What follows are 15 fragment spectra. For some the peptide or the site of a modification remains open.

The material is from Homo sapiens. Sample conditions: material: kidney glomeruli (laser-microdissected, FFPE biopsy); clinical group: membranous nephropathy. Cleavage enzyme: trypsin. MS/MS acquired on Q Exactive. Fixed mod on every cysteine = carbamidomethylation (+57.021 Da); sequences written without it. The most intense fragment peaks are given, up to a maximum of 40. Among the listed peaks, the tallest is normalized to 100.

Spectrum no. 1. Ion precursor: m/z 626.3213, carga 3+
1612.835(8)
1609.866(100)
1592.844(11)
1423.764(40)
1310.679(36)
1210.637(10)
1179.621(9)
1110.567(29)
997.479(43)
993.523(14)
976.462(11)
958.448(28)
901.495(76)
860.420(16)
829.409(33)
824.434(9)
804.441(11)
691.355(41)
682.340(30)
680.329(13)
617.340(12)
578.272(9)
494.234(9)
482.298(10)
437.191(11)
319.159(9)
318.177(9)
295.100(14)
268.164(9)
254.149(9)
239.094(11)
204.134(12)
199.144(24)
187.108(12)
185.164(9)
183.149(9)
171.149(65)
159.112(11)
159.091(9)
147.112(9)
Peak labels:
147.112,y1 +K
578.272,y4 +NWM
691.355,y5 +L
804.441,y6 +L
901.495,y7 +P
976.462,b8
682.340,b6-H2O
829.409,b7-H2O
958.448,b8-H2O
159.091,W immonium
Best match: EAVEK[Methyl]EFEPLLNWMK
Assignment confidence: 0.25
Other possibilities: E[Methyl]AVEKEFEPLLNWMK (0.05); EAVE[Methyl]KEFEPLLNWMK (0.05); EAVEKE[Methyl]FEPLLNWMK (0.05)
Measured neutral mass: 1875.942 Da

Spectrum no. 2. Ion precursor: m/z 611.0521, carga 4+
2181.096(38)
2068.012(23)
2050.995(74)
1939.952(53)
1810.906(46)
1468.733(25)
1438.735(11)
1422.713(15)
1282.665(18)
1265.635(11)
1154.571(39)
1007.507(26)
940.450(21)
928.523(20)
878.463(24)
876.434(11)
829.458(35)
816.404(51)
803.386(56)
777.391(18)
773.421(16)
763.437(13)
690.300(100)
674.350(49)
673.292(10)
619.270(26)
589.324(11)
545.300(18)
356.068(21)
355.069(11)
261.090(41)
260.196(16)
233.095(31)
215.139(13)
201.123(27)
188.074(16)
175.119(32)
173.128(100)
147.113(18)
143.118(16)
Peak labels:
175.119,y1 +R
619.270,y5
690.300,y6 +A
803.386,y7 +I
940.450,y8 +H
1438.735,y12
1810.906,y15 +MQL
1939.952,y16 +E
2068.012,y17 +Q
2181.096,y18 +I
261.090,b2 +ME
876.434,b14^2+
2050.995,y17-NH3
233.095,a2
143.118,K(ac) immonium
Best match: MEIQEMQLKEAK[Acetyl]HIAEEADR
Assignment confidence: 0.65
Other possibilities: MEIQEMQLK[Acetyl]EAKHIAEEADR (0.15)
Source protein: Tropomyosin alpha-4 chain (TPM4, P67936)
Residues: 105-124
Taxon: Homo sapiens
Measured neutral mass: 2440.179 Da

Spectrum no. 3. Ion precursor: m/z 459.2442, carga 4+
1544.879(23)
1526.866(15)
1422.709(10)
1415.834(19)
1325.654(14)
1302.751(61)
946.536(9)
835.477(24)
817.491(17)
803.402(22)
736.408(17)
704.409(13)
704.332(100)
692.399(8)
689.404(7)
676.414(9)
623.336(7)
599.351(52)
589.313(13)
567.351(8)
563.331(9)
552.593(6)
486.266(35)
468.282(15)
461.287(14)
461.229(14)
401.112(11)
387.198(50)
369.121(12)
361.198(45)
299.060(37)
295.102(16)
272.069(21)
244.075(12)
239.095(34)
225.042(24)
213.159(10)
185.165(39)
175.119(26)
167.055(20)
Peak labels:
175.119,y1 +R
387.198,y3 +PD
486.266,y4 +V
599.351,y5 +L
736.408,y6 +H
835.477,y7 +V
1302.751,y11
1415.834,y12 +L
1544.879,y13 +E
1526.866,y13-H2O
272.069,b2-H2O
401.112,b3-H2O
468.282,internal PK[Methyl]ID
567.351,internal PK[Methyl]IDV
704.409,internal PK[Methyl]IDVH
Best match: ECELPK[Methyl]IDVHLVPDR
Assignment confidence: 0.70
Other possibilities: ECELPKID[Methyl]VHLVPDR (0.10)
Source protein: Complement factor H (CFH, P08603)
Residues: 568-582
Taxon: Homo sapiens
Measured neutral mass: 1832.948 Da

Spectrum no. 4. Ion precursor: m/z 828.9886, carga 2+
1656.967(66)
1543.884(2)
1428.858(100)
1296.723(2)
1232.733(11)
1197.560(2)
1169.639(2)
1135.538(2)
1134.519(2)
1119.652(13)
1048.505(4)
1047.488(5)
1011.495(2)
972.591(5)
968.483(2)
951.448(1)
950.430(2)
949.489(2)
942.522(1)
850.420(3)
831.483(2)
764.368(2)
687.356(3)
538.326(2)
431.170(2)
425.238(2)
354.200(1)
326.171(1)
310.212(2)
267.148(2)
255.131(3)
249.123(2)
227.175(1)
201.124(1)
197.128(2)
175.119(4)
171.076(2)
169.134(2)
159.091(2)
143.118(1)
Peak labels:
175.119,y1 +R
972.591,y8
1119.652,y9 +F
1232.733,y10 +L
1428.858,y12 +PV
1543.884,y13 +D
326.171,b3 +LDP
425.238,b4 +V
538.326,b5 +L
942.522,b8 +FK[Methyl]D
201.124,a2
1656.967,precursor
169.134,internal PV-CO
197.128,internal PV
227.175,internal IL
310.212,internal PVL
Best match: LDPVLFK[Methyl]DQVSILR
Assignment confidence: 0.75
Other possibilities: LDPVLFKD[Methyl]QVSILR (0.15)
Source protein: Exostosin-1 (EXT1, Q16394)
Residues: 724-737
Taxon: Homo sapiens
Measured neutral mass: 1655.963 Da

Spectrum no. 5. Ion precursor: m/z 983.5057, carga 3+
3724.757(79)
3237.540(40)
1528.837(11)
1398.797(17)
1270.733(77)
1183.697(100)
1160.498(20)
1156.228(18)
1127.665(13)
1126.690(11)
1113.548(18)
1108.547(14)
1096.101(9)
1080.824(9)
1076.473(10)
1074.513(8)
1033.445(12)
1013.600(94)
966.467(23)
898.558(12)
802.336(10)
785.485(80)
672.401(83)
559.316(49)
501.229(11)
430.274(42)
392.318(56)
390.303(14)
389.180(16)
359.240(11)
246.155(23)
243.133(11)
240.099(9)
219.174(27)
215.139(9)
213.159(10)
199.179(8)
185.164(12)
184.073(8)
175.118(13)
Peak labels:
175.118,y1 +R
246.155,y2 +A
359.240,y3 +L
430.274,y4 +A
559.316,y5 +E
672.401,y6 +L
785.485,y7 +L
898.558,y8 +L
1013.600,y9 +D
1126.690,y10 +L
1183.697,y11 +G
1270.733,y12 +S
1398.797,y13 +Q
243.133,b2 +LE
802.336,b8
1160.498,b11 +MVQ
215.139,a2
Best match: LEGSDGGWMVQFLEQSGLDLLLEALAR at M+1
Assignment confidence: 0.99
Cleavages seen: 16 of 26
Source protein: Inverted formin-2 (INF2, Q27J81)
Residues: 57-83
Taxon: Homo sapiens
Measured neutral mass: 2947.495 Da (M+1 peak)

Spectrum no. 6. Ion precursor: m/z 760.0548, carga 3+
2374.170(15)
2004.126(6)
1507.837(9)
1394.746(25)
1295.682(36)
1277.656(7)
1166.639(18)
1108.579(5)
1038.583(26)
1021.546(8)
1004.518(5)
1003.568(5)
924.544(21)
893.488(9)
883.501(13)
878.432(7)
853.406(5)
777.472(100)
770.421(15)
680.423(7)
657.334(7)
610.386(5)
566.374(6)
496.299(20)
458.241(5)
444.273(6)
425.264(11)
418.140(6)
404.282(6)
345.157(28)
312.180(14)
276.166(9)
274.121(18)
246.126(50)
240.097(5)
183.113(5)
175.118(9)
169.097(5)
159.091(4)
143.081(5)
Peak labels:
893.488,y8
1021.546,y9 +Q
1108.579,y10 +S
853.406,b8
1004.518,y9-NH3
159.091,W immonium
Best match: ENN[Deamidated]QVPAVVAFSQGSVGFLWK
Assignment confidence: 0.30
Other possibilities: EN[Deamidated]NQVPAVVAFSQGSVGFLWK (0.25)
Measured neutral mass: 2277.143 Da

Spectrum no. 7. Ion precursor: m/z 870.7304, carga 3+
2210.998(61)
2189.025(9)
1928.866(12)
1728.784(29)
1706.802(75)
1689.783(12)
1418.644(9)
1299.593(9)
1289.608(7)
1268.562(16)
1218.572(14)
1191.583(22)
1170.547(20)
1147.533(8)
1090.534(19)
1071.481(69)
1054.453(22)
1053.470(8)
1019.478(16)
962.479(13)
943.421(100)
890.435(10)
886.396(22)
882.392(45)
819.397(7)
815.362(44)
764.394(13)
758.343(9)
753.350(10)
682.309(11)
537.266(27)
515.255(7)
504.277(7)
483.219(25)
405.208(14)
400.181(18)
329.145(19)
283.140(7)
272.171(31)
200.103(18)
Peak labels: no ion series assigned
Best match: no reliable match
Measured neutral mass: 2609.169 Da

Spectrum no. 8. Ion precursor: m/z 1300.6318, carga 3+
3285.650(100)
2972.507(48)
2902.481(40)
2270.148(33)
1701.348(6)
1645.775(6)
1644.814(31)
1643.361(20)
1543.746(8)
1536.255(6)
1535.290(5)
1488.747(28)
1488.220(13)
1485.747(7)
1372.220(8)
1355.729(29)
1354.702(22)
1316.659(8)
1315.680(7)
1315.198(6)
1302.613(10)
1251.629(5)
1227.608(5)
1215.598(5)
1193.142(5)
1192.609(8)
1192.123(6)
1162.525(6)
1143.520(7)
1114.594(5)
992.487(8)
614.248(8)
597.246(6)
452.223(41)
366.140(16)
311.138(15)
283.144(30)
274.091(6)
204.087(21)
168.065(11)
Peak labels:
1355.729,y11
1192.609,y20^2+
1315.680,y22^2+ +FV
1372.220,y23^2+ +L
1701.348,y29^2+
311.138,b2 +FY
614.248,b5 +TSD
1215.598,b21^2+
283.144,a2
Best match: FYTSDPSQACLFVLSLDTLDRDQLSPQYVHN[Deamidated]LR
Assignment confidence: 0.25
Other possibilities: FYTSDPSQACLFVLSLDTLDRDQ[Deamidated]LSPQYVHNLR (0.05); FYTSDPSQACLFVLSLDTLDRDQLSPQ[Deamidated]YVHNLR (0.05)
Measured neutral mass: 3898.874 Da

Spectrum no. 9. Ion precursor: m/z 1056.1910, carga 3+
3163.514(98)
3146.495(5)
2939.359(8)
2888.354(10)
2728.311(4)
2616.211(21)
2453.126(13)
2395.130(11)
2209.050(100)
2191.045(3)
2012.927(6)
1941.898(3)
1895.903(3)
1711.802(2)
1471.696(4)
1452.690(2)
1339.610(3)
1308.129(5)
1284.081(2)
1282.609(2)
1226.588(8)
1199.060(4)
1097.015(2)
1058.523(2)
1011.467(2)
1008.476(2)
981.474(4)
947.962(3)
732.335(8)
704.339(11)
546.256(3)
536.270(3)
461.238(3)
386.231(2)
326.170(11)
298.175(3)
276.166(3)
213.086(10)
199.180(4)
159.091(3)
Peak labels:
1711.802,y14
1941.898,y16 +TE
2012.927,y17 +A
2209.050,y19 +PV
2395.130,y20 +W
1226.588,y21^2+ +G
1308.129,y22^2+ +Y
2728.311,y23 +I
1008.476,y9-H2O
2191.045,y19-H2O
199.180,a2
326.170,internal LPD
546.256,internal PDIYG
732.335,internal PDIYGW
159.091,W immonium
Best match: LLPDIYGWPVATENWEQKYGASWTAE[Methyl]K
Assignment confidence: 0.15
Other possibilities: LLPDIYGWPVATENWEQK[Methyl]YGASWTAEK (0.10); LLPDIYGWPVATENWEQKYGASWTAEK[Methyl] (0.05)
Measured neutral mass: 3165.551 Da

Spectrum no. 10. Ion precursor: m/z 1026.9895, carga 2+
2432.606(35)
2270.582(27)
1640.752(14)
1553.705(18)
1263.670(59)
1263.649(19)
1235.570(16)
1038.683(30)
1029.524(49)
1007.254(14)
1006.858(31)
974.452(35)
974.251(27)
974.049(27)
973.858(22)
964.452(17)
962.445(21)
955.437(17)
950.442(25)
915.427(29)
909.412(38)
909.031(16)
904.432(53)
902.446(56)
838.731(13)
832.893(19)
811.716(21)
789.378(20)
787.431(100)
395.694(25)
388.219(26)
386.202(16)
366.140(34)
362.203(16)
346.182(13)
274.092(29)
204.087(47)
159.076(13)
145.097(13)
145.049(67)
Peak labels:
362.203,y3 +QSK
787.431,y7
902.446,y8 +D
Best match: LQTASDESYK[Formyl]DPTNIQSK
Assignment confidence: 0.35
Measured neutral mass: 2051.964 Da

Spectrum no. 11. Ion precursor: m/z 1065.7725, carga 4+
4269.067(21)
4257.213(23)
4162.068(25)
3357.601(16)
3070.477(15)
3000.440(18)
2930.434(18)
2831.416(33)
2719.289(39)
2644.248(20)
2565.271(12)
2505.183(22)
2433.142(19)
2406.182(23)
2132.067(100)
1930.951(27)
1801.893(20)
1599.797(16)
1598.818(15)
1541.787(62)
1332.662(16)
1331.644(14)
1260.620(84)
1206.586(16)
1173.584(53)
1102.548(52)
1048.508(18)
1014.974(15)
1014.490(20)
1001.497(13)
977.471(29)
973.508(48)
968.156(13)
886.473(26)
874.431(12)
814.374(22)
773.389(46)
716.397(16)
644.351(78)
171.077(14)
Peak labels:
644.351,y5
773.389,y6 +E
886.473,y7 +L
973.508,y8 +S
1102.548,y9 +E
1173.584,y10 +A
1260.620,y11 +S
1331.644,y12 +A
1541.787,y14 +PL
1598.818,y15 +G
814.374,b6
1014.974,b17^2+
2433.142,b21
2719.289,b25
3000.440,b28 +PLA
716.397,b6-H3PO4
1930.951,b17-H3PO4
1014.490,b18-H3PO4^2+
2406.182,b22-H3PO4
2644.248,b24-H2O
2831.416,b27-H3PO4
3070.477,b29-NH3
3357.601,b32-NH3
Best match: KLS[Phospho]YEIPTEEGGDRYPLPGHLASAGPLASAESLEPVSWR
Assignment confidence: 0.80
Measured neutral mass: 4259.061 Da

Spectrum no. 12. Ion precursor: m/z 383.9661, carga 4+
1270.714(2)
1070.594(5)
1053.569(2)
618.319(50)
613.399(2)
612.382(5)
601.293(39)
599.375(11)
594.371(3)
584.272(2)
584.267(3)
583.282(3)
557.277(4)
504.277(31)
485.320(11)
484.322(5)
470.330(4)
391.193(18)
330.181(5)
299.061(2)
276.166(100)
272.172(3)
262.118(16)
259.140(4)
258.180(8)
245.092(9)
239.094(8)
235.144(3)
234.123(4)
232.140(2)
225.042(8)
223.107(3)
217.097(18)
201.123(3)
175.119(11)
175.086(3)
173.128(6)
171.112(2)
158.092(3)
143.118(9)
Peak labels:
175.119,y1 +R
485.320,y4 +PAK[Methyl]
1070.594,y9
1270.714,y11 +SL
158.092,y1-NH3
1053.569,y9-NH3
235.144,a2
Best match: VYSLNDDLKPAK[Methyl]R
Assignment confidence: 0.35
Measured neutral mass: 1531.835 Da

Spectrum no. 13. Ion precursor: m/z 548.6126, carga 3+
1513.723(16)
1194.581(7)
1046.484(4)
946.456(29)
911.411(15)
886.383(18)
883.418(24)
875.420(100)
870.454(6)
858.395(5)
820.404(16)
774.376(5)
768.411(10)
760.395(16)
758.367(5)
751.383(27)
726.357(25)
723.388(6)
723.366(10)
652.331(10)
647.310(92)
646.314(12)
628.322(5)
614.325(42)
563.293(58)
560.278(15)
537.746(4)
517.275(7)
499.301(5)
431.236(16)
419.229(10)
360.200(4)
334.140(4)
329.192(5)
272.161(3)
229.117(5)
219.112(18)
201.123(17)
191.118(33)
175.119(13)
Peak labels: no ion series assigned
Best match: no confident match
Measured neutral mass: 1642.816 Da

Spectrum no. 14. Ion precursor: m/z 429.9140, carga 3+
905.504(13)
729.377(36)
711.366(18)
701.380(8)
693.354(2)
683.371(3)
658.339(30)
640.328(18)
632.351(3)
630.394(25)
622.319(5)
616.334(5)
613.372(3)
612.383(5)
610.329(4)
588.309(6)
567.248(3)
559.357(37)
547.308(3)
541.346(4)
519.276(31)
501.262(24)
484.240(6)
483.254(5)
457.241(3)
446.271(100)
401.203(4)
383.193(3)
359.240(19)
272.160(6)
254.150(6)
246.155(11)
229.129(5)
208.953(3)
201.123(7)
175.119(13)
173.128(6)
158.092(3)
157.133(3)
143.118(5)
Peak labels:
175.119,y1 +R
246.155,y2 +A
359.240,y3 +L
446.271,y4 +S
559.357,y5 +L
630.394,y6 +A
658.339,b5
729.377,b6 +A
158.092,y1-NH3
229.129,y2-NH3
541.346,y5-H2O
612.383,y6-H2O
613.372,y6-NH3
640.328,b5-H2O
711.366,b6-H2O
701.380,a6
173.128,internal LS-CO
201.123,internal LS
254.150,internal TK[Acetyl]-H2O
272.160,internal TK[Acetyl]
383.193,internal ETK[Acetyl]-H2O
401.203,internal ETK[Acetyl]
143.118,K(ac) immonium
Best match: EKETK[Acetyl]ALSLAR
Assignment confidence: 0.90
Cleavages seen: 6 of 10
Measured neutral mass: 1286.720 Da

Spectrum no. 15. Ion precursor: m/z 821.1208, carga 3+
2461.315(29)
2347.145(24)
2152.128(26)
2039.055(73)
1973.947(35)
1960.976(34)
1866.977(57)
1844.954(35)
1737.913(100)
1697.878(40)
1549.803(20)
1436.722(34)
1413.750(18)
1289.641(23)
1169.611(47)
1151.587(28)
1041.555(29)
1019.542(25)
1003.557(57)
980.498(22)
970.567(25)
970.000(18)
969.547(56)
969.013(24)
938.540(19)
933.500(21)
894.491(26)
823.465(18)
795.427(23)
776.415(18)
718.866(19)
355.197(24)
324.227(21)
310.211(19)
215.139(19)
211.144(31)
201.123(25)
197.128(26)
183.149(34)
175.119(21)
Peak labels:
175.119,y1 +R
1737.913,y16
933.500,y18^2+ +GA
969.013,y19^2+ +A
1019.542,y20^2+ +T
197.128,b2 +VP
310.211,b3 +L
776.415,y14-H2O^2+
324.227,internal PLL
Best match: VPLLTAGAPALGFGVKDEYALTTR at M+1
Assignment confidence: 0.90
Cleavages seen: 7 of 23
Source protein: Atrial natriuretic peptide receptor 1 (NPR1, P16066)
Residues: 134-157
Taxon: Homo sapiens
Measured neutral mass: 2460.341 Da (M+1 peak)